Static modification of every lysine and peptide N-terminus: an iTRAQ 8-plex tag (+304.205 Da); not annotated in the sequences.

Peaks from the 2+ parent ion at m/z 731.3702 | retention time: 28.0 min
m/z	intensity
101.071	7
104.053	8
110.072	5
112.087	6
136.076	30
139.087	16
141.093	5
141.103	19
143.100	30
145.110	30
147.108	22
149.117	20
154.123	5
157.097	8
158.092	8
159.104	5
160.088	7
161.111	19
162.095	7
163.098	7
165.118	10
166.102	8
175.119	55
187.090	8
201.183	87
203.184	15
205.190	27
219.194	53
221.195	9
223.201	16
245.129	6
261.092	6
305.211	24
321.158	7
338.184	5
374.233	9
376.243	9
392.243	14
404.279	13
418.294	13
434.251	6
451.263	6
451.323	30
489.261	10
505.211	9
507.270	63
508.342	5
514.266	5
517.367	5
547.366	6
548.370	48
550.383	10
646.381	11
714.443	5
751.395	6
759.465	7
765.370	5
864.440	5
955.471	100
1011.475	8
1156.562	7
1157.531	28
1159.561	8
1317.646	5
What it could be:
1. SDPFMEIYR - confident, 99%
Monoisotopic mass: 1460.7277 Da | Error: -1.2 ppm | Matched intensity: 34% | Precursor neutral mass: 1460.726 Da
Interpreted peaks:
y7	955.471
b2	507.270
y1	175.119
imm Y	136.076
intact tag	305.211
b1	392.243
b2-H2O	489.261
internal PFME	505.211
imm M	104.053
y1-NH3	158.092
b6	1011.475
y2-NH3	321.158
imm R-NH3	112.087
b4	751.395
y3	451.263
y2	338.184

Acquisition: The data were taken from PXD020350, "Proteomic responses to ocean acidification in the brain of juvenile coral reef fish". This sample is of Acanthochromis polyacanthus origin. Experimental condition: material: whole brain; time: juvenile, 5 weeks old; extract: protein, tryptic peptides, SCX fractionated; mixed channels: control and elevated CO2 (short-term, long-term, inter-generational) for sensitive and tolerant parental phenotypes. Cleaved with trypsin. Instrument of acquisition: Q Exactive HF.